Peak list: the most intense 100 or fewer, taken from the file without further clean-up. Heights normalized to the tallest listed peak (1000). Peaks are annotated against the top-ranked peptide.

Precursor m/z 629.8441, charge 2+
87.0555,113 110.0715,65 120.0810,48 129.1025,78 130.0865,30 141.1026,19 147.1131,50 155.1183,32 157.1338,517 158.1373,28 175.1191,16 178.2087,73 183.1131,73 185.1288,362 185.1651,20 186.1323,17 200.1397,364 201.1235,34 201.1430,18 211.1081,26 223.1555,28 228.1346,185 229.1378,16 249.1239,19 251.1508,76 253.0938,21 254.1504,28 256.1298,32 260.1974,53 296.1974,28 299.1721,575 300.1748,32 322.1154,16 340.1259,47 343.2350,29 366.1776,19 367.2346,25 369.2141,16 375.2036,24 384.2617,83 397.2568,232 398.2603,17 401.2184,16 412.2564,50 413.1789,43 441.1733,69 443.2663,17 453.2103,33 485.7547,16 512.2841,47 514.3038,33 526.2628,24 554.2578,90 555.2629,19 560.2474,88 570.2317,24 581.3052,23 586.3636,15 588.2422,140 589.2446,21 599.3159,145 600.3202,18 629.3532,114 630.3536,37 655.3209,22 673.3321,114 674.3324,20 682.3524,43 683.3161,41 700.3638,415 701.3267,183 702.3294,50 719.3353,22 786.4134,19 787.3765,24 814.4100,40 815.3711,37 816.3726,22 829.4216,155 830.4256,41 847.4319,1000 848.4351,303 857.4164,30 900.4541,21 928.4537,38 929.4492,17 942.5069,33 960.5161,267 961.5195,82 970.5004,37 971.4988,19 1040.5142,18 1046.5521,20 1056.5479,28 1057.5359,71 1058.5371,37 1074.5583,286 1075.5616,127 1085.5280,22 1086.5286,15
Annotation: y1 +K 147.1131; y2 +L 260.1974; y3 +H 397.2568; y4 +N[Deamidated] 512.2841; y5 +S 599.3159; y6 +T 700.3638; y7 +F 847.4319; y8 +I 960.5161; y9 +N 1074.5583; b2 +AL 185.1288; b3 +N 299.1721; b4 +I 412.2564; y1-H2O 129.1025; y1-NH3 130.0865; y5-H2O 581.3052; y6-H2O 682.3524; y7-H2O 829.4216; y8-H2O 942.5069; y9-H2O 1056.5479; y9-NH3 1057.5359; a2 157.1338; a4 384.2617; int. LN-CO 200.1397; int. HL-CO 223.1555; int. LN 228.1346; int. FT 249.1239; int. HL 251.1508; int. N[Deamidated]H 253.0938; int. SN[Deamidated]H-H2O 322.1154; int. SN[Deamidated]H 340.1259; int. N[Deamidated]HL 366.1776; int. NIF 375.2036; int. TSN[Deamidated]H 441.1733; int. SN[Deamidated]HL 453.2103; Imm-N 87.0555; Imm-H 110.0715; Imm-F 120.0810; a2 iso1 158.1373; b2 iso1 186.1323; int. LN-CO iso1 201.1430; int. LN iso1 229.1378; b3 iso1 300.1748; y3 iso1 398.2603; y5 iso1 600.3202; y7-H2O iso1 830.4256; y7 iso1 848.4351; y8 iso1 961.5195; y9-NH3 iso1 1058.5371; y9 iso1 1075.5616
Hits:
* ALNIFTSN[Deamidated]HLK, confident, 99%
Calculated monoisotopic mass: 1257.6717 Da
Matched intensity: 76%
Cleavages seen: 9 of 10
Order taken from the database: A1-L2

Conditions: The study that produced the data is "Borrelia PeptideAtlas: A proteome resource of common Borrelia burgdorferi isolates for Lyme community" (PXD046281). Sample organism: Borreliella burgdorferi. Sample conditions: run type: fraction series; strain: B31-5A4; extract: total proteome, high pH reversed-phase fractionation; fraction: fraction 8.